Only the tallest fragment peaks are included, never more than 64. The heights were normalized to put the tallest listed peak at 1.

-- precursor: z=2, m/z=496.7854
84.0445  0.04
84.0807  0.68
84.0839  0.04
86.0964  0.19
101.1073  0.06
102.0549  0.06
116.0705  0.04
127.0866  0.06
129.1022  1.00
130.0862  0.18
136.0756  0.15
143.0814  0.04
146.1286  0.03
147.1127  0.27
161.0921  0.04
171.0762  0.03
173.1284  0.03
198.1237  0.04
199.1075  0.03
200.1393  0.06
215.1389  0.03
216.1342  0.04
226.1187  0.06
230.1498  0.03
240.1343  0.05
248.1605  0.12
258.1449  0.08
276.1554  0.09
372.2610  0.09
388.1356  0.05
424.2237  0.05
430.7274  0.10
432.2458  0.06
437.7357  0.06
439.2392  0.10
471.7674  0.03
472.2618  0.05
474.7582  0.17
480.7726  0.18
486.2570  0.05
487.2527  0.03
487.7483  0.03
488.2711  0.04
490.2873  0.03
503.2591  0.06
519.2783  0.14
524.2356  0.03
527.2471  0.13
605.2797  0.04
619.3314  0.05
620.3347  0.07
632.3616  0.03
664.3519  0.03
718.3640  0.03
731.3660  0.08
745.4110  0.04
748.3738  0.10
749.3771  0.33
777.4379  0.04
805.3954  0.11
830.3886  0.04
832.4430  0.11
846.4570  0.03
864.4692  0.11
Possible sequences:
1. KSLTSIN[+0.9840]TK 0.99
Modified residues: deamidation on N7
Molecular formula: C42H77N11O16
Precursor mass error: +1.3 ppm
Precursor neutral mass: 991.556 Da
Order not shown by the fragments: T4-N7
Peak labels:
147.11: y1
248.16: y2
664.35: y6
777.44: y7
864.47: y8
216.13: b2
745.41: b7
846.46: b8
129.10: y1-18
130.09: y1-17
230.15: y2-18
424.22: y8-17^2
198.12: b2-18
199.11: b2-17
101.11: a1
488.27: p-17^2
84.08: immonium K-17
86.10: immonium L/I

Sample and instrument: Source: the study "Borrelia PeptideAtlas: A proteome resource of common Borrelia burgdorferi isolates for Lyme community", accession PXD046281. Taxonomy: Borreliella burgdorferi. Conditions of this sample: run type: fraction series; strain: B31-5A4; extract: total proteome, high pH reversed-phase fractionation; fraction: fraction 4.